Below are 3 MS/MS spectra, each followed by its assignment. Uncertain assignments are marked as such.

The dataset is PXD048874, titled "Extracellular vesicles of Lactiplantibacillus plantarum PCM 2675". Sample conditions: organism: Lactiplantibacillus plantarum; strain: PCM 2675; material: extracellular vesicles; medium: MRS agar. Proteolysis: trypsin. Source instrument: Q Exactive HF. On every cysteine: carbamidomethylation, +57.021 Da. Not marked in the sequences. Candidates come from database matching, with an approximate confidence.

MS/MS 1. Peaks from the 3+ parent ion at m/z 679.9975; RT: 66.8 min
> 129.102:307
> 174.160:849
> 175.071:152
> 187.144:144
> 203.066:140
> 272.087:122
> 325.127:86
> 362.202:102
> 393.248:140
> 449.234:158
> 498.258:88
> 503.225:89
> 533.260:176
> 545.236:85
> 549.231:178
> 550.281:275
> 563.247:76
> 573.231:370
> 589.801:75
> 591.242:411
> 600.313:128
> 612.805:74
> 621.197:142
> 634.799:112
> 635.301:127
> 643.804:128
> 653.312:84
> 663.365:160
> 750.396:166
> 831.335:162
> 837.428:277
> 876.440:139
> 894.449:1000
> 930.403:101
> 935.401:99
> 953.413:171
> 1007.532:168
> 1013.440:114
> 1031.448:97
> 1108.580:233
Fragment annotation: 362.20 is y3 +SQK, 449.23 is y4 +S, 550.28 is y5 +T, 663.37 is y6 +L, 750.40 is y7 +S, 837.43 is y8 +S, 894.45 is y9 +G, 1007.53 is y10 +L, 1108.58 is y11 +T, 203.07 is b2 +DS, 621.20 is b6, 831.34 is b8 +PI, 930.40 is b9 +V, 1031.45 is b10 +T, 129.10 is y1-H2O, 533.26 is y5-NH3, 876.44 is y9-H2O, 272.09 is b3-H2O, 1013.44 is b10-H2O, 175.07 is a2
Matches: {"DSSSDEPIVTLGSSLTSSQK": "99%"}

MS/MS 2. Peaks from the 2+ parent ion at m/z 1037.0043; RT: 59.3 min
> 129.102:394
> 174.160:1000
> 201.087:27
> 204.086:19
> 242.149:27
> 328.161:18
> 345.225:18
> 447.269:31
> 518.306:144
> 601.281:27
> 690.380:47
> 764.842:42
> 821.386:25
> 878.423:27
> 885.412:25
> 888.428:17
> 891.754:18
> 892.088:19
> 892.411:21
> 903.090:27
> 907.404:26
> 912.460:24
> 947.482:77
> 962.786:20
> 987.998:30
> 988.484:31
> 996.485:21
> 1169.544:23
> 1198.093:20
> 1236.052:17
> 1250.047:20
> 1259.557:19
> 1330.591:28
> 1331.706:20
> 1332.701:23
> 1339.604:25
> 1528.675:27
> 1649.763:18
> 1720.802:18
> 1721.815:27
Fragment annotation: 201.09 is b2 +AE, 601.28 is b6, 892.41 is b8 +YQ, 1528.68 is b13, 764.84 is b13++, 821.39 is b14++ +L, 885.41 is b15++ +Q
Matches: {"AEAESLYQSKYEELQITA": "80%"}

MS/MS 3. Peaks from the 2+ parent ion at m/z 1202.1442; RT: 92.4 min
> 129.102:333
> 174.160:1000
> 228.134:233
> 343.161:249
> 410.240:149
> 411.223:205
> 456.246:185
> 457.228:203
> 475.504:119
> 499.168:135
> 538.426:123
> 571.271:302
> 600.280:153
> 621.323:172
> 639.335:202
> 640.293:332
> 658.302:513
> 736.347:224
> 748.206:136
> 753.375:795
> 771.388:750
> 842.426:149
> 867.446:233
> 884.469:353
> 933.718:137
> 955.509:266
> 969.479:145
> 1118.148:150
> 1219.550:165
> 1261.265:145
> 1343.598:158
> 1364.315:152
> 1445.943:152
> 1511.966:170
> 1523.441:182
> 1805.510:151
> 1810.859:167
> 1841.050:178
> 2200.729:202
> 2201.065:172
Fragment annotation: 228.13 is b2 +NL, 343.16 is b3 +D, 456.25 is b4 +L, 571.27 is b5 +D, 658.30 is b6 +S, 771.39 is b7 +I, 884.47 is b8 +I, 955.51 is b9 +A, 640.29 is b6-H2O, 753.38 is b7-H2O, 867.45 is b8-NH3, 457.23 is int LDLD
Matches: {"NLDLDSIIAEVKAQ(deam)YELIAQR": "30%", "NLDLDSIIAEVKAQYELIAQ(deam)R": "30%", "NLDLDSIIAEVKAQYELIAQR as its M+1 isotope": "20%"}